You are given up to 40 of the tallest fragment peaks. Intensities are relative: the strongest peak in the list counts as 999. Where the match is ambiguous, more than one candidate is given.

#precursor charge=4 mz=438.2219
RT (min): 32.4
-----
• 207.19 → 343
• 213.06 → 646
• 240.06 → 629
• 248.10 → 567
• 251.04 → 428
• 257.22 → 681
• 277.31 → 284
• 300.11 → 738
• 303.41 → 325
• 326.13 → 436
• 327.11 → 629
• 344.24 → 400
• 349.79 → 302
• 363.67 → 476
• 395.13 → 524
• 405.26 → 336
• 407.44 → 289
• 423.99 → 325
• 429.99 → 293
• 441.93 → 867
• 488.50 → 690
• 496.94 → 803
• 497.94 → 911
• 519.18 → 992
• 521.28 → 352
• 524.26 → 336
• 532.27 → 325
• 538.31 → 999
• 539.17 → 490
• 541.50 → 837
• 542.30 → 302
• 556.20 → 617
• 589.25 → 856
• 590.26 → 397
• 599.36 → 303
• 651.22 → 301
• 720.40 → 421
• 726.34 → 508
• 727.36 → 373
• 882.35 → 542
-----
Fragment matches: 248.10 y(2)+, 395.13 y(3)+, 441.93 y(8)++, 532.27 y(4)+, 541.50 y(10)++ or y(15)+++, 556.20 b(5)+, 589.25 y(5)+, 590.26 y(5)+ isotope, 726.34 y(6)+, 882.35 y(8)+
Suggested sequence: QQSPDIAQGVHGHFTK
Probability correct: 0.99
Elemental formula: C76H116N24O24; Calculated mass: 1748.8594 Da; Mass error: -0.5 ppm; Share of listed intensity explained: 29%; Bonds covered: 7 of 15; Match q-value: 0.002; Stretches of unproven order: Q1-D5, I6-Q8, G9-V10, T15-K16

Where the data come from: Organism: Arabidopsis thaliana. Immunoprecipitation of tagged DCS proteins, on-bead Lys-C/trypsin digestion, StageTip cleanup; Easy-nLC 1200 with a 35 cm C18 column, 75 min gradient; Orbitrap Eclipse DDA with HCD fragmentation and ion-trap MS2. Protein cleavage by trypsin. Tandem mass spectra were obtained by HCD. The fragment scans are low resolution (about ±0.5 m/z).